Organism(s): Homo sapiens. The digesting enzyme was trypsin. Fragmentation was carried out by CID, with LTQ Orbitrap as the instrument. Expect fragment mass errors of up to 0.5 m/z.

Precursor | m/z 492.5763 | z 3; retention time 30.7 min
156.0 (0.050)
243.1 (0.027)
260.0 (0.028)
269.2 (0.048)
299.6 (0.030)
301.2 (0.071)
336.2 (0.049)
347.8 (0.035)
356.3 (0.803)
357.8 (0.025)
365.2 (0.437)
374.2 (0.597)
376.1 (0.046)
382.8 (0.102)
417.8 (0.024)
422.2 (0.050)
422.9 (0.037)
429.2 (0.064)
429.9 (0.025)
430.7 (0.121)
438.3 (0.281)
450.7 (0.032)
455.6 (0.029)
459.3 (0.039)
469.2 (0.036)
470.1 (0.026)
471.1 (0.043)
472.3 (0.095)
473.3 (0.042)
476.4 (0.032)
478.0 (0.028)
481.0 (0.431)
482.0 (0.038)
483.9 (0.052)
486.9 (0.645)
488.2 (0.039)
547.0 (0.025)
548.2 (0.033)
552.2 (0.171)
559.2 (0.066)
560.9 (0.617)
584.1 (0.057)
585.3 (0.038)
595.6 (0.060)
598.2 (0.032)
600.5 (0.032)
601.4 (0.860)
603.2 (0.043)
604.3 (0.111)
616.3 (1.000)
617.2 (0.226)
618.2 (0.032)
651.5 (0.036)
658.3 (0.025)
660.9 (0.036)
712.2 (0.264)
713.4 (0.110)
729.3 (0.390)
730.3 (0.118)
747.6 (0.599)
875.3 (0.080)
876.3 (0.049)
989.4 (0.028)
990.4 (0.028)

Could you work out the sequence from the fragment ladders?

The precursor's neutral mass is 1474.707 Da, given m/z 492.5763 and charge 3+.

The y series is read from the C-terminus and starts from water plus a proton (19.018):
y1 156.0: +137.0 = H
y2 269.2: +113.2 = L/I
y(n) 601.4: +332.2 = a stretch that the mass alone does not identify
y(n) 729.3: +127.9 = Q
MH+ minus the last y ion: 746.4 = a stretch that the mass alone does not identify

b series, N-terminal end first, starting from the mass of a proton (1.007):
b2 472.3: +471.3 = a mass that would fit E + L/I, or N + Q, after taking off the terminal +229.16
b3 559.2: +86.9 = S
b4 616.3: +57.1 = G
b5 747.6: +131.3 = M
b6 875.3: +127.7 = Q
b7 989.4: +114.1 = N

Between the cleavages of b 989.4 and y 269.2, by the precursor mass: 218.1 = a mass that would fit A + F, or A + M(+15.99), or C + D, or M + S

That gives <gap 471.3>SGMQN<gap 218.1>LH; these steps do not settle the rest. Read L as L or I.

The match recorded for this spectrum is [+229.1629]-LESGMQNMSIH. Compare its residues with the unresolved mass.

471.3: [+229.1629]-LE, 471.290 by calculation
218.1: MS, 218.073 by calculation
Total: 1474.711 Da calculated, 1474.707 Da from the precursor.

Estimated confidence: 99%
Fragment assignments: y1 156.0 | y2 269.2 | y5^2+ 301.2 | y3 or y6-18^2+ 356.3 | y6^2+ 365.2 | b5^2+ 374.2 | y7^2+ 430.7 | b6^2+ 438.3 | y8^2+ 459.3 | y4-18 469.2 | b2 472.3 | precursor-18^3+ 486.9 | b8-18^2+ or b8-17^2+ 552.2 | b3 559.2 | b8^2+ 560.9 | b4-18 598.2 | y5 601.4 | b9^2+ 604.3 | b4 616.3 | b4 iso1 617.2 | b10^2+ 660.9 | y6-17 712.2 | y6 729.3 | y6 iso1 730.3 | b5 747.6 | b6 875.3 | b6 iso1 876.3 | b7 989.4